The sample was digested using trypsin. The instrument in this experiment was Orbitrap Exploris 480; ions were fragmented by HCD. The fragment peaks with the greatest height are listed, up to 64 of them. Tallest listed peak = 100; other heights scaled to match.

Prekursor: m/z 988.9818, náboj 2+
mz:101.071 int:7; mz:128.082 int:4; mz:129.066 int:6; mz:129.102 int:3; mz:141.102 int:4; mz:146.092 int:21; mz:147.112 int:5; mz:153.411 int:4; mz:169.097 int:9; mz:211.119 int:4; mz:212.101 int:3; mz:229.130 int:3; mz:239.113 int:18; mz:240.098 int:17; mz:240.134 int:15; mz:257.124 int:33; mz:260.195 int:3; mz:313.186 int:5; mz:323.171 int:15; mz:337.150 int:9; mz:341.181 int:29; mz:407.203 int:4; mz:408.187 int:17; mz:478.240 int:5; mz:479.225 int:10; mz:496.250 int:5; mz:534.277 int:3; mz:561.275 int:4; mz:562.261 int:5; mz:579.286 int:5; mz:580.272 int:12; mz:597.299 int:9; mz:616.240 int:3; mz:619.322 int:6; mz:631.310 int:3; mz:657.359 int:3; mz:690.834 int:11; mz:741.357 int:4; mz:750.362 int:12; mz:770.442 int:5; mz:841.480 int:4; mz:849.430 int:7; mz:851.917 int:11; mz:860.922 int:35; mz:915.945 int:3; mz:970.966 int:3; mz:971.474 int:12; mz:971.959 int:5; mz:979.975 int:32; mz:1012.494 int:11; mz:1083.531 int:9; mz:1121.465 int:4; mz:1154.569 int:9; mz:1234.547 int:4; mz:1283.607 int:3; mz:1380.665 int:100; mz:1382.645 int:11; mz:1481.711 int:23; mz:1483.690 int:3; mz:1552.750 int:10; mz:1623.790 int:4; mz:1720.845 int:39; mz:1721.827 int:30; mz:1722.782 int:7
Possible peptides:
  QQPAATPEAAYVMC[+57.0215]QAIK (0.99)
Theoretical neutral mass: 1975.9496 Da; Error: -0.3 ppm; Explained intensity: 78%; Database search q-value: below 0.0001; From protein: Deoxyribose-phosphate aldolase (deoC, A0A6N2WX37); Protein positions: 215-232; Taxon: Bacteroides intestinalis
Peak annotations:
1380.665: y12
1720.845: y16
860.922: y16(2+)
257.124: b2
979.975: prec-H2O(2+)
341.181: internal PAAT
1481.711: y13
239.113: b2-H2O
408.187: b4-NH3
240.098: b2-NH3
240.134: internal PAA
580.272: b6-NH3
750.362: y6
1012.494: y8
851.917: y16-H2O(2+)
690.834: y12(2+)
1552.750: y14
479.225: b5-NH3
169.097: internal PA
597.299: b6
1154.569: y10
1083.531: y9
337.150: b3-NH3
849.430: y7
101.071: a1
619.322: y5
496.250: b5
579.286: b6-H2O
313.186: internal QAI
478.240: b5-H2O
147.112: y1
741.357: y13(2+)
141.102: internal PA-CO
407.203: b4-H2O
1623.790: y15
229.130: a2
1283.607: y11
260.195: y2
631.310: internal PEAAYV
915.945: y17-H2O(2+)
129.102: y1-H2O